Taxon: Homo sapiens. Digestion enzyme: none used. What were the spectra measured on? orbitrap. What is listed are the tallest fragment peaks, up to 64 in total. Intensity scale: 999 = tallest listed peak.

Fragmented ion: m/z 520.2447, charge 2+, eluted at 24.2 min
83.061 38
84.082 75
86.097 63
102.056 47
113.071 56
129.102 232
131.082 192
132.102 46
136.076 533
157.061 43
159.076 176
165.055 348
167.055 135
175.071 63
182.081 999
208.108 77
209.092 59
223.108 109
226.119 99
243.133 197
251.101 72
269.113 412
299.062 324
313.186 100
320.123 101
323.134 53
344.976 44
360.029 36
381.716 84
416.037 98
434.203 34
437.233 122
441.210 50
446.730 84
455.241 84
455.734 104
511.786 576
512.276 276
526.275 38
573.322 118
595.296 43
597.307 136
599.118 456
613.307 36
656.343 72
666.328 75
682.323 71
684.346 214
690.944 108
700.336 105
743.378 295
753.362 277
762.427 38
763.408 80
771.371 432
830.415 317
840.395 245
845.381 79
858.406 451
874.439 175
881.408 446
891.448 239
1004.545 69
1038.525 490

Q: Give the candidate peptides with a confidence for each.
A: ASPRGAGSSSY (confident, 99%)

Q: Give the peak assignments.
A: 131.082 [a2], 136.076 [immonium Y], 157.061 [int(SS-H2O)], 159.076 [b2], 175.071 [int(SS)], 182.081 [y1], 251.101 [y2-H2O], 269.113 [y2], 441.210 [y9^2], 526.275 [int(PRGAGS)], 597.307 [b7], 656.343 [a8], 666.328 [b8-H2O], 684.346 [b8], 743.378 [a9], 753.362 [b9-H2O], 771.371 [b9], 830.415 [a10], 840.395 [b10-H2O], 858.406 [b10], 881.408 [y9]

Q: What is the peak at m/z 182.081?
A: m/z 182.081 is assigned as y1, that is, the last residue (Y), charge 1+.

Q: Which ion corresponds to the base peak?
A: At m/z 182.081: y1, corresponding to the last residue (Y), charge 1+.

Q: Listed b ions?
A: b2, b7, b8, b9 and b10.

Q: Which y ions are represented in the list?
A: y1, y2 and y9.